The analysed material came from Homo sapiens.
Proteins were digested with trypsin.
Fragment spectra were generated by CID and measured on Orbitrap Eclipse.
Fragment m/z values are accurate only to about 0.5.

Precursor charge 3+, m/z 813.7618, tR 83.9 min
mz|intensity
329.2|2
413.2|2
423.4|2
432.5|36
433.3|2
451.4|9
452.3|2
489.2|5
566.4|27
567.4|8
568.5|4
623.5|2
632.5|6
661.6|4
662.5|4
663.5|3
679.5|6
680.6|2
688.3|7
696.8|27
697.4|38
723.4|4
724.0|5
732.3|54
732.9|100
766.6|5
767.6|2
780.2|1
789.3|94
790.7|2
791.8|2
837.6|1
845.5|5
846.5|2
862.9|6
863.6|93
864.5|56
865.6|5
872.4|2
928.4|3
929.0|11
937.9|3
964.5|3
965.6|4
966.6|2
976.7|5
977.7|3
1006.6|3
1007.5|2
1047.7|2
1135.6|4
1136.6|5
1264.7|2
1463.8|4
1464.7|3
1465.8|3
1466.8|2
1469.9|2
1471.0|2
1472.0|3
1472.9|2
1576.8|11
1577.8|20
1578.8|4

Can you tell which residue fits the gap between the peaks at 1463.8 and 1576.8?
The step is 113.0; leucine or isoleucine (L/I) has residue mass 113.1 and matches it.

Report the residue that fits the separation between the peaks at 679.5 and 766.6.
Spacing 87.1 -> serine (S), residue mass 87.0.

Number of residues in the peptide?
Length: 16 residues.

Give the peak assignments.
451.4 -> y1+ +K[+304.2071], 566.4 -> y2+ +D, 679.5 -> y3+ +L, 766.6 -> y4+ +S, 863.6 -> y5+ +P, 432.5 -> y5++, 976.7 -> y6+ +L, 1047.7 -> y7+ +A, 1006.6 -> b6+, 1135.6 -> b7+ +E, 632.5 -> b8++ +Q, 696.8 -> b9++ +E, 1463.8 -> b10+ +A, 732.3 -> b10++, 1576.8 -> b11+ +L, 789.3 -> b11++, 661.6 -> y3-H2O+, 662.5 -> y3-NH3+, 845.5 -> y5-H2O+, 723.4 -> b10-H2O++, 452.3 -> y1+ iso1, 567.4 -> y2+ iso1, 680.6 -> y3+ iso1, 767.6 -> y4+ iso1, 846.5 -> y5-H2O+ iso1, 864.5 -> y5+ iso1, 977.7 -> y6+ iso1, 1007.5 -> b6+ iso1, 1464.7 -> b10+ iso1

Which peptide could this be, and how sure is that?
[+304.2071]-TLENDEEQEALPSLDK[+304.2071] [99%]

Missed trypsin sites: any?
Count: 0.

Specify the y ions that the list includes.
y1, y2, y3, y4, y5, y6 and y7.

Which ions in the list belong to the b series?
b6, b7, b8, b9, b10 and b11.